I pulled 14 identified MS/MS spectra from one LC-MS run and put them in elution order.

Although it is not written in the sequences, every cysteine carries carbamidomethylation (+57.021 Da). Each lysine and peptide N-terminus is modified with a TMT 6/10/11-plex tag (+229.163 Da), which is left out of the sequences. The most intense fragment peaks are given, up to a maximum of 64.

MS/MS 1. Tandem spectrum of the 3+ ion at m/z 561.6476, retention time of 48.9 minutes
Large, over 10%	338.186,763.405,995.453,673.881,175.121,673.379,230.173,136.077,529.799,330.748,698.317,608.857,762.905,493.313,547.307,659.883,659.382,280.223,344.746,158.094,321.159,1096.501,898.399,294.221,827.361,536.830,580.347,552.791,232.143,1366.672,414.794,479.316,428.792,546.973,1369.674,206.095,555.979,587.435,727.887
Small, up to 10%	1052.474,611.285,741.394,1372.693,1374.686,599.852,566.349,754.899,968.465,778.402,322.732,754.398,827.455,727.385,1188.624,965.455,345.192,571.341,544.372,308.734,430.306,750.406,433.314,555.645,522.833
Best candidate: KTPAESSGEYR - 0.99
Molecular formula: C67[13C]8H121N17[15N]2O24
Intensity explained: 57%
Organism: Desulfitobacterium hafniense
Stretches of unproven order: none
Fragment annotation: 175.121 y_1; 338.186 y_2; 611.285 y_5; 698.317 y_6; 827.361 y_7; 898.399 y_8; 995.453 y_9; 1096.501 y_10; 587.435 b_1; 294.221 b_1(2+); 344.746 b_2(2+); 428.792 b_4(2+); 493.313 b_5(2+); 536.830 b_6(2+); 580.347 b_7(2+); 608.857 b_8(2+); 673.379 b_9(2+); 158.094 y_1-17; 321.159 y_2-17; 571.341 b_7-18(2+); 599.852 b_8-18(2+); 555.645 prec-18(3+); 136.077 immonium Y; 230.173 cleaved tag; 555.979 prec-18(3+) iso1; 673.881 b_9(2+) iso1

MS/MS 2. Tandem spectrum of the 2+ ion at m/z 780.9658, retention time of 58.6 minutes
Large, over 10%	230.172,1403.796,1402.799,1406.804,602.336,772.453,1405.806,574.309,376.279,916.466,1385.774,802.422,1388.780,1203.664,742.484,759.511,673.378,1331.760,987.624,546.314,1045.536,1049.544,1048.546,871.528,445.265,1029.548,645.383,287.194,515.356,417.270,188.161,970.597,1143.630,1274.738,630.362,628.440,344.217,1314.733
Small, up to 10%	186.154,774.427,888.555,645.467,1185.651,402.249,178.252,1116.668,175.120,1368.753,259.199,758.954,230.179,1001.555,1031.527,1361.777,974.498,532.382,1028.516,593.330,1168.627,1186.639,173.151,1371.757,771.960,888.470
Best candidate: GGTEVENLRK - 0.99
Molecular formula: C61[13C]8H119N17[15N]2O21
Intensity explained: 50%
Organism: Desulfitobacterium hafniense
Stretches of unproven order: none
Fragment annotation: 376.279 y_1; 532.382 y_2; 645.467 y_3; 759.511 y_4; 888.555 y_5; 987.624 y_6; 1116.668 y_7; 1274.738 y_9; 287.194 b_1; 344.217 b_2; 445.265 b_3; 574.309 b_4; 673.378 b_5; 802.422 b_6; 916.466 b_7; 1029.548 b_8; 1185.651 b_9; 593.330 b_9(2+); 515.356 y_2-17; 628.440 y_3-17; 742.484 y_4-17; 871.528 y_5-17; 970.597 y_6-17; 1168.627 b_9-17; 259.199 a_1; 417.270 a_3; 546.314 a_4; 645.383 a_5; 774.427 a_6; 888.470 a_7; 1001.555 a_8; 771.960 prec-18(2+); 772.453 prec-17(2+); 230.172 cleaved tag

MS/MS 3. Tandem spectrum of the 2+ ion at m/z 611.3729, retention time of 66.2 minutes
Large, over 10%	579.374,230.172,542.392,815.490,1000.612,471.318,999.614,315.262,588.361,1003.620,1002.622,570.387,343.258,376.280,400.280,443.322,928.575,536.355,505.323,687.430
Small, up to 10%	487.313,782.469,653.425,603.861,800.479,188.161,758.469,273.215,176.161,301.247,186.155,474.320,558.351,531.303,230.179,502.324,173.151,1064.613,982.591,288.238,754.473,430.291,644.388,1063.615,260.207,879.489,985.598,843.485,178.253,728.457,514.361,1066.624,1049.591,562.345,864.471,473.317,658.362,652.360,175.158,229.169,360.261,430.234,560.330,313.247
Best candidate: IGAVM[Oxidation]EK - 0.99
Molecular formula: C48[13C]8H98N10[15N]2O15S
Intensity explained: 67%
Organism: Desulfitobacterium hafniense
Stretches of unproven order: none
Fragment annotation: 376.280 y_1; 505.323 y_2; 652.360 y_3; 879.489 y_6; 343.258 b_1; 400.280 b_2; 471.318 b_3; 570.387 b_4; 487.313 y_2-18; 588.361 y_3-64; 687.430 y_4-64; 758.469 y_5-64; 815.490 y_6-64; 653.425 b_5-64; 782.469 b_6-64; 315.262 a_1; 443.322 a_3; 542.392 a_4; 579.374 prec-64(2+); 230.172 cleaved tag

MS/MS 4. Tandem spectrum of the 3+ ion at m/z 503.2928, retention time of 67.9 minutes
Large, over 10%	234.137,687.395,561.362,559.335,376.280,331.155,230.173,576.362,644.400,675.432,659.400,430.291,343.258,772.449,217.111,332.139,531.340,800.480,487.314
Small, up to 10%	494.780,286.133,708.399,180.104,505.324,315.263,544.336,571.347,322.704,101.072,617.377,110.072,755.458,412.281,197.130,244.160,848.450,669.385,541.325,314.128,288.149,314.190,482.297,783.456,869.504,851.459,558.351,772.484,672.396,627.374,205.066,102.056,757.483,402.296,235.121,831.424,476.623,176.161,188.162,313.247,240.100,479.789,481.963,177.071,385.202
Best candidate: LSEQIM[Oxidation]GQK - 0.99
Molecular formula: C59[13C]8H116N14[15N]2O20S
Intensity explained: 58%
Organism: Desulfitobacterium hafniense
Stretches of unproven order: G7-Q8
Fragment annotation: 376.280 y_1; 561.362 y_3; 708.399 y_4; 343.258 b_1; 430.291 b_2; 559.335 b_3; 687.395 b_4; 800.480 b_5; 487.314 y_2-17; 244.160 y_2-17(2+); 544.336 y_3-17; 644.400 y_4-64; 757.483 y_5-64; 412.281 b_2-18; 541.325 b_3-18; 669.385 b_4-18; 783.456 b_5-17; 315.263 a_1; 402.296 a_2; 531.340 a_3; 659.400 a_4; 772.484 a_5; 481.963 prec-64(3+); 177.071 int(M[Oxidation]G-28); 205.066 int(M[Oxidation]G); 101.072 immonium Q; 102.056 immonium E; 230.173 cleaved tag; 482.297 prec-64(3+) iso1

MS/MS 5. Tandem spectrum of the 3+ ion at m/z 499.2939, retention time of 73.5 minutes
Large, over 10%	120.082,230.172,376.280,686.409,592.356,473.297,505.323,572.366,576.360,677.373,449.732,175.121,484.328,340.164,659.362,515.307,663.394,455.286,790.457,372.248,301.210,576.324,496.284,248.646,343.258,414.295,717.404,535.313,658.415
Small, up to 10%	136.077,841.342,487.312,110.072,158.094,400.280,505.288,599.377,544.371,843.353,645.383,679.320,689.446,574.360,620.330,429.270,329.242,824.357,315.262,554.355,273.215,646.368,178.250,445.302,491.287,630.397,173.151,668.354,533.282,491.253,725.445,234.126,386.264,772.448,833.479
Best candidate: AATVNFASEK - 0.99
Molecular formula: C61[13C]8H112N14[15N]2O20
Intensity explained: 58%
Organism: Desulfitobacterium hafniense
Stretches of unproven order: none
Fragment annotation: 376.280 y_1; 505.323 y_2; 592.356 y_3; 663.394 y_4; 301.210 b_1; 372.248 b_2; 473.297 b_3; 572.366 b_4; 686.409 b_5; 833.479 b_6; 487.312 y_2-18; 645.383 y_4-18; 646.368 y_4-17; 455.286 b_3-18; 554.355 b_4-18; 273.215 a_1; 445.302 a_3; 544.371 a_4; 658.415 a_5; 120.082 immonium F; 230.172 cleaved tag

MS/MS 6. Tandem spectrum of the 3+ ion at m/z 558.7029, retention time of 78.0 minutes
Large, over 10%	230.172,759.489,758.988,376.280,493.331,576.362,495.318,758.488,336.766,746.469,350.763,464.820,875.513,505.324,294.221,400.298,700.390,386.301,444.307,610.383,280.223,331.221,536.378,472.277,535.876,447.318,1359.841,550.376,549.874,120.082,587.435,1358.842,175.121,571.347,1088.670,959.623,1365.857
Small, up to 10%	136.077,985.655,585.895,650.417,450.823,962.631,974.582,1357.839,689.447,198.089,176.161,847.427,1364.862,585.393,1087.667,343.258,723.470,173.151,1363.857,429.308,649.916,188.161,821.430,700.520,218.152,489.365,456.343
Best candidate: KLVEGLAEK - 0.99
Molecular formula: C68[13C]12H139N14[15N]3O20
Intensity explained: 47%
Organism: Desulfitobacterium hafniense
Stretches of unproven order: none
Fragment annotation: 376.280 y_1; 505.324 y_2; 576.362 y_3; 689.447 y_4; 746.469 y_5; 875.513 y_6; 974.582 y_7; 1087.667 y_8; 587.435 b_1; 294.221 b_1(2+); 700.520 b_2; 350.763 b_2(2+); 400.298 b_3(2+); 464.820 b_4(2+); 985.655 b_5; 493.331 b_5(2+); 549.874 b_6(2+); 585.393 b_7(2+); 649.916 b_8(2+); 230.172 cleaved tag; 550.376 b_6(2+) iso1; 585.895 b_7(2+) iso1; 650.417 b_8(2+) iso1; 1088.670 y_8 iso1

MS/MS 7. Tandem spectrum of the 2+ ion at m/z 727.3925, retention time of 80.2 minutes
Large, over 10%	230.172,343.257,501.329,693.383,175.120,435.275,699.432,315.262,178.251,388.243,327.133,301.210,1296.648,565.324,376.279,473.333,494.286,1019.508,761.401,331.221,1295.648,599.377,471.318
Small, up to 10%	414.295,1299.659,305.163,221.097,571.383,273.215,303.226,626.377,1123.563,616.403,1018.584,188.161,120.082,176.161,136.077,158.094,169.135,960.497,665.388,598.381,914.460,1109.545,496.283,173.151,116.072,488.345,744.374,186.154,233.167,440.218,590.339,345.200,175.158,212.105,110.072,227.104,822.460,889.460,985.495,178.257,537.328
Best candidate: TYAQPNDLFR - 0.99
Molecular formula: C63[13C]4H101N16[15N]O19
Intensity explained: 45%
Organism: Desulfitobacterium hafniense
Stretches of unproven order: P5-D7, L8-F9
Fragment annotation: 175.120 y_1; 435.275 y_3; 761.401 y_6; 889.460 y_7; 960.497 y_8; 1123.563 y_9; 331.221 b_1; 494.286 b_2; 565.324 b_3; 693.383 b_4; 1019.508 b_7; 158.094 y_1-17; 305.163 y_2-17; 744.374 y_6-17; 303.226 a_1; 537.328 a_3; 665.388 a_4; 327.133 int(PND); 440.218 int(PNDL); 120.082 immonium F; 136.077 immonium Y; 230.172 cleaved tag

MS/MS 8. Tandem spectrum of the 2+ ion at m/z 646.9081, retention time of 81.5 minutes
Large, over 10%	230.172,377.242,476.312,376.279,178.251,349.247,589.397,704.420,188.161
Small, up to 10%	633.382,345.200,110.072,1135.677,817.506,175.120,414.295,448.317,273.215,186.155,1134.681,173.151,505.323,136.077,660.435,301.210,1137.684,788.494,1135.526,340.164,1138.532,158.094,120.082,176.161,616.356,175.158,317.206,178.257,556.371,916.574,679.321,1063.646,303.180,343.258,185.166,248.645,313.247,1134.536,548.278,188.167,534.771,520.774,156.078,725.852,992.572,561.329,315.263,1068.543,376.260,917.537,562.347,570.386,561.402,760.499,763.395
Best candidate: FVIAQEK - 0.99
Molecular formula: C55[13C]8H103N11[15N]2O15
Intensity explained: 59%
Organism: Desulfitobacterium hafniense
Stretches of unproven order: none
Fragment annotation: 376.279 y_1; 505.323 y_2; 633.382 y_3; 704.420 y_4; 817.506 y_5; 916.574 y_6; 377.242 b_1; 476.312 b_2; 589.397 b_3; 660.435 b_4; 788.494 b_5; 917.537 b_6; 616.356 y_3-17; 349.247 a_1; 448.317 a_2; 561.402 a_3; 760.499 a_5; 120.082 immonium F; 230.172 cleaved tag

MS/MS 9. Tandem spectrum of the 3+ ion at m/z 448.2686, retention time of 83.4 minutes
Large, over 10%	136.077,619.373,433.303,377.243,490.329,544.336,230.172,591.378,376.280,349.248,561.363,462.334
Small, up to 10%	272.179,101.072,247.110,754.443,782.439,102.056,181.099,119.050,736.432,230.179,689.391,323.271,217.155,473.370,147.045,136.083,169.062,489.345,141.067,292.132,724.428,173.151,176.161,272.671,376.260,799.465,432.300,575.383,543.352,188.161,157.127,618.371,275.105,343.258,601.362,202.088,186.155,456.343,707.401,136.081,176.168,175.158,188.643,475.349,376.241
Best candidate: FLEYQGK - 0.99
Molecular formula: C58[13C]8H101N11[15N]2O16
Intensity explained: 89%
Organism: Desulfitobacterium hafniense
Stretches of unproven order: none
Fragment annotation: 376.280 y_1; 188.643 y_1(2+); 433.303 y_2; 217.155 y_2(2+); 561.363 y_3; 724.428 y_4; 377.243 b_1; 490.329 b_2; 619.373 b_3; 782.439 b_4; 543.352 y_3-18; 544.336 y_3-17; 272.671 y_3-17(2+); 707.401 y_4-17; 601.362 b_3-18; 349.248 a_1; 462.334 a_2; 591.378 a_3; 754.443 a_4; 292.132 int(YQ); 101.072 immonium Q; 102.056 immonium E; 136.077 immonium Y; 230.172 cleaved tag

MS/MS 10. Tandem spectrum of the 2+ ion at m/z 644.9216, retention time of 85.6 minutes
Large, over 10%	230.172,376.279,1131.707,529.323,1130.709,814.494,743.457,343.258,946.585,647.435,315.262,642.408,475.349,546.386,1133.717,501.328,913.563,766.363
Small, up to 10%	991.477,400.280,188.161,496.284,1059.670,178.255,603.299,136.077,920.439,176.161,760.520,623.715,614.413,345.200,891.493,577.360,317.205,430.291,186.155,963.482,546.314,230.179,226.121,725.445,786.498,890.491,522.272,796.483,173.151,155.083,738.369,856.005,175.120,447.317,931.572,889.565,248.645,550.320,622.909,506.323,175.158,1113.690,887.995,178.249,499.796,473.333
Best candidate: LGEITAVK - 0.99
Molecular formula: C53[13C]8H107N11[15N]2O16
Intensity explained: 59%
Organism: Desulfitobacterium hafniense
Stretches of unproven order: none
Fragment annotation: 376.279 y_1; 475.349 y_2; 546.386 y_3; 647.435 y_4; 760.520 y_5; 889.565 y_6; 946.585 y_7; 343.258 b_1; 400.280 b_2; 529.323 b_3; 642.408 b_4; 743.457 b_5; 814.494 b_6; 913.563 b_7; 725.445 b_5-18; 796.483 b_6-18; 315.262 a_1; 501.328 a_3; 614.413 a_4; 786.498 a_6; 230.172 cleaved tag

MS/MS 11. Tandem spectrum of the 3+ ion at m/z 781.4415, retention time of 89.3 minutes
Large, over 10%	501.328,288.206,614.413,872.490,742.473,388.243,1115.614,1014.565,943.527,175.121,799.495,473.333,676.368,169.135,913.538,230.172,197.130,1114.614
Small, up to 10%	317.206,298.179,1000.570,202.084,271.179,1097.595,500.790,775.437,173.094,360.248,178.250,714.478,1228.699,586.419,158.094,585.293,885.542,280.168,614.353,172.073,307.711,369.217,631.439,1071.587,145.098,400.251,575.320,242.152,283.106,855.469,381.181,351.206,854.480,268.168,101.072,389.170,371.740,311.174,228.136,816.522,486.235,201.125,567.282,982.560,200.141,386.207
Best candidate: SAIIQGNSNLTAAPVTATDLR - 0.99
Molecular formula: C97[13C]4H173N28[15N]O34
Intensity explained: 93%
Organism: Desulfitobacterium hafniense
Stretches of unproven order: A17-D19
Fragment annotation: 175.121 y_1; 288.206 y_2; 575.320 y_5; 676.368 y_6; 775.437 y_7; 872.490 y_8; 943.527 y_9; 1014.565 y_10; 1115.614 y_11; 1228.699 y_12; 317.206 b_1; 388.243 b_2; 501.328 b_3; 614.413 b_4; 742.473 b_5; 799.495 b_6; 913.538 b_7; 1000.570 b_8; 1114.614 b_9; 158.094 y_1-17; 271.179 y_2-17; 386.207 y_3-17; 854.480 y_8-18; 855.469 y_8-17; 982.560 b_8-18; 1097.595 b_9-17; 360.248 a_2; 473.333 a_3; 586.419 a_4; 714.478 a_5; 885.542 a_7; 145.098 int(TA-28); 169.135 int(PV-28); 172.073 int(GN); 173.094 int(TA); 197.130 int(PV); 200.141 int(NL-28); 201.125 int(VT); 202.084 int(NS); 228.136 int(NL); 242.152 int(IQ); 268.168 int(APV); 280.168 int(PVT-18); 298.179 int(PVT); 369.217 int(APVT); 389.170 int(TATD); 585.293 int(PVTATD); 101.072 immonium Q; 230.172 cleaved tag

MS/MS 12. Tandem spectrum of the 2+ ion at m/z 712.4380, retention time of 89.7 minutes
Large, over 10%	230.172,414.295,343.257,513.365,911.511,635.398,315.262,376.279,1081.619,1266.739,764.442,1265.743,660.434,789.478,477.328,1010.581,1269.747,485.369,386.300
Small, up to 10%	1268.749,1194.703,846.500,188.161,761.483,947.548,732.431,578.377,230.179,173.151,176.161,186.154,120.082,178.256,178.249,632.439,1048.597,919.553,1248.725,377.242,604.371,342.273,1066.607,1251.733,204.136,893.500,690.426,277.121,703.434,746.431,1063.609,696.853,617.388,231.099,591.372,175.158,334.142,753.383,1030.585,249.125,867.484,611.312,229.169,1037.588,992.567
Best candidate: LAVFEGTTK - 0.99
Molecular formula: C60[13C]8H112N12[15N]2O18
Intensity explained: 78%
Organism: Desulfitobacterium hafniense
Stretches of unproven order: none
Fragment annotation: 376.279 y_1; 477.328 y_2; 578.377 y_3; 635.398 y_4; 764.442 y_5; 911.511 y_6; 1010.581 y_7; 1081.619 y_8; 343.257 b_1; 414.295 b_2; 513.365 b_3; 660.434 b_4; 789.478 b_5; 846.500 b_6; 947.548 b_7; 1048.597 b_8; 617.388 y_4-18; 746.431 y_5-18; 893.500 y_6-18; 992.567 y_7-18; 1063.609 y_8-18; 1030.585 b_8-18; 315.262 a_1; 386.300 a_2; 485.369 a_3; 632.439 a_4; 761.483 a_5; 919.553 a_7; 703.434 prec-18(2+); 249.125 int(FE-28); 277.121 int(FE); 334.142 int(FEG); 120.082 immonium F; 230.172 cleaved tag

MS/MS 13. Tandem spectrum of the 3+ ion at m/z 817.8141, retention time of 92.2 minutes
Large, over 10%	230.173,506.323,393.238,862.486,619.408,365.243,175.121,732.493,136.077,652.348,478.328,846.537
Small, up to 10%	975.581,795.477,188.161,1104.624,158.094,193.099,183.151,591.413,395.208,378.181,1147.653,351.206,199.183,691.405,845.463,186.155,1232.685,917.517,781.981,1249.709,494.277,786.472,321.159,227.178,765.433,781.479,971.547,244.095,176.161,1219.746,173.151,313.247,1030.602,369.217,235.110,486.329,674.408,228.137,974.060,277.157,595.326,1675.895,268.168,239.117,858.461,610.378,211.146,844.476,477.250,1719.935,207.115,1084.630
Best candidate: YLILNEEQKPIGTVGYR - 0.99
Molecular formula: C107[13C]8H185N25[15N]2O31
Intensity explained: 84%
Organism: Desulfitobacterium hafniense
Stretches of unproven order: G15-Y16
Fragment annotation: 175.121 y_1; 395.208 y_3; 494.277 y_4; 595.326 y_5; 652.348 y_6; 765.433 y_7; 862.486 y_8; 1219.746 y_9; 610.378 y_9(2+); 674.408 y_10(2+); 1719.935 y_13; 393.238 b_1; 506.323 b_2; 619.408 b_3; 732.493 b_4; 846.537 b_5; 975.581 b_6; 1104.624 b_7; 1232.685 b_8; 795.477 b_9(2+); 158.094 y_1-17; 321.159 y_2-17; 378.181 y_3-17; 477.250 y_4-17; 844.476 y_8-18; 845.463 y_8-17; 786.472 b_9-18(2+); 365.243 a_1; 478.328 a_2; 591.413 a_3; 183.151 int(PI-28); 199.183 int(LI-28); 211.146 int(PI); 227.178 int(LI); 228.137 int(LN); 244.095 int(NE); 268.168 int(PIG); 369.217 int(PIGT); 486.329 int(QK); 136.077 immonium Y; 230.173 cleaved tag

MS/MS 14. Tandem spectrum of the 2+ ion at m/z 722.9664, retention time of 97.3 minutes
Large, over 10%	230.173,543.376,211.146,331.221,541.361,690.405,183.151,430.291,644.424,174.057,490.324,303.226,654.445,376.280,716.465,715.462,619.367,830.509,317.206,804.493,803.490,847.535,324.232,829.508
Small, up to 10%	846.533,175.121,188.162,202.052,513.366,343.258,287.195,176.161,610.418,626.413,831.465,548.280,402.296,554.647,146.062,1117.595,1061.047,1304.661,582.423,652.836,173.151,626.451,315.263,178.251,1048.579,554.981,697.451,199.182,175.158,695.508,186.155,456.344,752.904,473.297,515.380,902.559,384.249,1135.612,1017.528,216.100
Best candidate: IISIVEANK - 0.95
Molecular formula: C60[13C]8H119N13[15N]2O18
Intensity explained: 29%
Organism: Desulfitobacterium hafniense
Stretches of unproven order: I4-V5, E6-A7
Fragment annotation: 376.280 y_1; 490.324 y_2; 690.405 y_4; 902.559 y_6; 343.258 b_1; 456.344 b_2; 543.376 b_3; 473.297 y_2-17; 315.263 a_1; 515.380 a_3; 230.173 cleaved tag

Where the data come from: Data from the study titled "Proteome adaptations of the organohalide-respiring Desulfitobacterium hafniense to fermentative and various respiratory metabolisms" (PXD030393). The specimen is from Desulfitobacterium hafniense DCB-2. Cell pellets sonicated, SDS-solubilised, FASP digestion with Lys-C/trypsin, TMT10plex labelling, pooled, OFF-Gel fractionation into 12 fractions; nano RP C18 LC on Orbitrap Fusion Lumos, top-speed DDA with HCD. Conditions of this sample: strain: DCB-2; material: cells; extract: OFF-Gel peptide fraction; fraction: 07. Peptides were produced with trypsin as the protease. Data were collected with HCD fragmentation on Orbitrap Fusion Lumos.